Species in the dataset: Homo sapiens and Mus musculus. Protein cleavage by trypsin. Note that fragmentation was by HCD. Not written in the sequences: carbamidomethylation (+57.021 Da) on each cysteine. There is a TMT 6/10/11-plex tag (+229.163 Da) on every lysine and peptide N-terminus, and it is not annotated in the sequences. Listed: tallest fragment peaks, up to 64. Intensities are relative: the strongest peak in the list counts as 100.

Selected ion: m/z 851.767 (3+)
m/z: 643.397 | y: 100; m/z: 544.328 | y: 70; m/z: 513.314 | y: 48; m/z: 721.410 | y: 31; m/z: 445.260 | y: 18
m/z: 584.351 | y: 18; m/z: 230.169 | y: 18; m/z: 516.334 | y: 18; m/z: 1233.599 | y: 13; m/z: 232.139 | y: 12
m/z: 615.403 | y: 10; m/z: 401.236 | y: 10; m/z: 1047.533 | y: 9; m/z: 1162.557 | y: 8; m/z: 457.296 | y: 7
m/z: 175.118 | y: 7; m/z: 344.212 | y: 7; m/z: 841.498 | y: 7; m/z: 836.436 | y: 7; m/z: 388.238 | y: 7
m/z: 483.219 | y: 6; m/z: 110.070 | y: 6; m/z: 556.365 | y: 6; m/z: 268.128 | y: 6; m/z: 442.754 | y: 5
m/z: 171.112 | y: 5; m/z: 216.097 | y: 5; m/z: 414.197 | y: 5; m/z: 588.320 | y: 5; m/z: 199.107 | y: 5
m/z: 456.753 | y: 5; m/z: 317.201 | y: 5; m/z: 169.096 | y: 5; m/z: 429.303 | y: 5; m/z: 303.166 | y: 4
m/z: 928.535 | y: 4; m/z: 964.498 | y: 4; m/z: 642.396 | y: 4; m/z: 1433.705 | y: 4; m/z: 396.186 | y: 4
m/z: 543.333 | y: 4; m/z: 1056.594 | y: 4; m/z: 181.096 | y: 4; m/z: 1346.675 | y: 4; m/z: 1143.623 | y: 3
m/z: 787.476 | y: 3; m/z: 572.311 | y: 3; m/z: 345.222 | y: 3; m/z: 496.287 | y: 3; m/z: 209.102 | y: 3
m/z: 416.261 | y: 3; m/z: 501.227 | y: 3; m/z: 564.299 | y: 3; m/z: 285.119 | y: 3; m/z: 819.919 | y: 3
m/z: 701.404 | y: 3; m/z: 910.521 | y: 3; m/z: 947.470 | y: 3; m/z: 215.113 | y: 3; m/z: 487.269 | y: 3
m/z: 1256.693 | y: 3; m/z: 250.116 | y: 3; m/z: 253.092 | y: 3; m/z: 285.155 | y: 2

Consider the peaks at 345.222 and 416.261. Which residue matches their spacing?
A gap of 71.039 fits alanine (A), residue mass 71.037.

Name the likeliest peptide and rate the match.
SAGVVPTSQSLADM[Oxidation]QDHAPAIGR 99%

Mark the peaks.
175.118 y1+, 232.139 y2+, 345.222 y3+, 416.261 y4+, 513.314 y5+, 584.351 y6+, 721.410 y7+, 836.436 y8+, 964.498 y9+, 317.201 b1+, 388.238 b2+, 445.260 b3+, 544.328 b4+, 643.397 b5+, 841.498 b7+, 928.535 b8+, 1056.594 b9+, 1143.623 b10+, 1256.693 b11+, 215.113 y2-NH3+, 496.287 y5-NH3+, 947.470 y9-NH3+, 1047.533 y10-CH4SO+, 1162.557 y11-CH4SO+, 1233.599 y12-CH4SO+, 1346.675 y13-CH4SO+, 1433.705 y14-CH4SO+, 910.521 b8-H2O+, 516.334 a4+, 615.403 a5+, 169.096 internal-AP, 171.112 internal-IG, 181.096 internal-PT-H2O, 199.107 internal-PT, 209.102 internal-HA, 216.097 internal-SQ, 253.092 internal-DH, 414.197 internal-PTSQ, 501.227 internal-PTSQS, 110.070 H immonium, 230.169 whole tag

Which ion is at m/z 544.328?
m/z 544.328: b4+, the first 4 residues (SAGV), charge 1+.